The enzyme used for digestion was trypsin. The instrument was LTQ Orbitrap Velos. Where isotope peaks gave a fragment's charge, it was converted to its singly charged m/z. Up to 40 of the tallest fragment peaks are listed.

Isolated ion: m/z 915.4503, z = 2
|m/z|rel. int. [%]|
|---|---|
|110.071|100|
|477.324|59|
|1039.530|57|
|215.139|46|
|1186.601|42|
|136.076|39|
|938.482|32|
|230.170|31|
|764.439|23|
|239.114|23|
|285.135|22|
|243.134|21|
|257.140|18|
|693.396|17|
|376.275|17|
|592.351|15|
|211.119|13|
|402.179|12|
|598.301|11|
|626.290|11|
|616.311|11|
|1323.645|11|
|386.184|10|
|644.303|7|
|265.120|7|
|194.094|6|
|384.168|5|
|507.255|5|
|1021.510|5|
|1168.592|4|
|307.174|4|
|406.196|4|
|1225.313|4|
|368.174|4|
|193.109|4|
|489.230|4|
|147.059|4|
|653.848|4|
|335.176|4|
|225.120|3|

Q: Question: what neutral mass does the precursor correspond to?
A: Take the m/z, subtract 1.00728, multiply what remains by 2, and you get 1828.886 Da.

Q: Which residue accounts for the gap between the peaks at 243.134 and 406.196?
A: With a residue mass of 163.063, tyrosine (Y) matches the gap of 163.062.

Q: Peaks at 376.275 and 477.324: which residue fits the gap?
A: The residue mass of threonine (T) is 101.048, which matches the gap of 101.049.

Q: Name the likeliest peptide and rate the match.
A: EIYTHFTC(+71.04)ATDTK(+229.16)
Match probability: 0.99

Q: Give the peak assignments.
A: 376.275 (y1+), 477.324 (y2+), 592.351 (y3+), 693.396 (y4+), 764.439 (y5+), 938.482 (y6+), 1039.530 (y7+), 1186.601 (y8+), 1323.645 (y9+), 243.134 (b2+), 406.196 (b3+), 644.303 (b5+), 1021.510 (y7-H2O+), 1168.592 (y8-H2O+), 225.120 (b2-H2O+), 489.230 (b4-H2O+), 626.290 (b5-H2O+), 215.139 (a2+), 616.311 (a5+), 211.119 (internal TH-CO), 239.114 (internal TH), 257.140 (internal HF-CO), 265.120 (internal YT), 285.135 (internal HF), 368.174 (internal THF-H2O), 384.168 (internal YTH-H2O), 386.184 (internal THF), 402.179 (internal YTH), 110.071 (imm. H), 136.076 (imm. Y), 230.170 (whole tag)

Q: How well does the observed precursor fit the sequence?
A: Expected m/z 915.4507; deviation -0.4 ppm.

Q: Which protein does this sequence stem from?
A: Guanine nucleotide-binding protein G(i) subunit alpha-1 (Gnai1, B2RSH2), residues 318 to 330; number of other genes with the same peptide: 1.

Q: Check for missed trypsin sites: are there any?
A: No missed sites.

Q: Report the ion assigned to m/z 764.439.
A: Assignment for m/z 764.439: y5+, i.e. the last 5 residues (ATDTK), charge 1+.